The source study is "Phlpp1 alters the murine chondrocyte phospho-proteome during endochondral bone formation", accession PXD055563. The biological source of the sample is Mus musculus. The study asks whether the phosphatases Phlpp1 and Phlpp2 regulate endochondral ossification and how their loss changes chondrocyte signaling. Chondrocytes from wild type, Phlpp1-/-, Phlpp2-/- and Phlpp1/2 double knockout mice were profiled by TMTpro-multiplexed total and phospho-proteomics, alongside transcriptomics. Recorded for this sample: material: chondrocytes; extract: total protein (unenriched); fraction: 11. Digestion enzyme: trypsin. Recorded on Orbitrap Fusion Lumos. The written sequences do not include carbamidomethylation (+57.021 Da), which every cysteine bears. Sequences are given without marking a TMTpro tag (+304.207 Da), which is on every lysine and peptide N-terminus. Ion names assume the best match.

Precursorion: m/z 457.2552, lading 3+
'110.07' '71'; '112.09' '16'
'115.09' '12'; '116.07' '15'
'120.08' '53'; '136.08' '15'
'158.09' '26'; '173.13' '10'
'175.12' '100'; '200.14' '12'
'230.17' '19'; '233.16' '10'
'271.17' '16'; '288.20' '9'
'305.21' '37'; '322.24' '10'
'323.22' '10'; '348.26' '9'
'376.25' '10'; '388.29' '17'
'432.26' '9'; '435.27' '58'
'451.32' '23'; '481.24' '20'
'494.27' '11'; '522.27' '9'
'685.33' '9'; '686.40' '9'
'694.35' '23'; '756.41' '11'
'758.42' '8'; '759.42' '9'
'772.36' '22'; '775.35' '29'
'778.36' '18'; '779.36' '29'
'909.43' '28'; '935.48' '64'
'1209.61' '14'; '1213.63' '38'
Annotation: {"R-17 immonium": 112.09, "F immonium": 120.08, "y1-17": 158.09, "y1": 175.12, "y2-17": 271.17, "y2": 288.20, "cleaved tag": 305.21, "y3": 435.27, "y6": 694.35, "y8": 909.43, "b6": 935.48}
Sequence: RSQSGDFLR (confidence 0.99)
Mods: only the fixed ones; Elemental formula: C52[13C]7H97N17[15N]2O18; Calculated mass: 1368.7435 Da; Mass error: +0.2 ppm; Bonds covered: 5 of 8; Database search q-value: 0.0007; Protein: Peptidyl-prolyl cis-trans isomerase FKBP9 (Fkbp9, Q9Z247); Residues whose order the peaks leave open: S2-Q3, S4-D6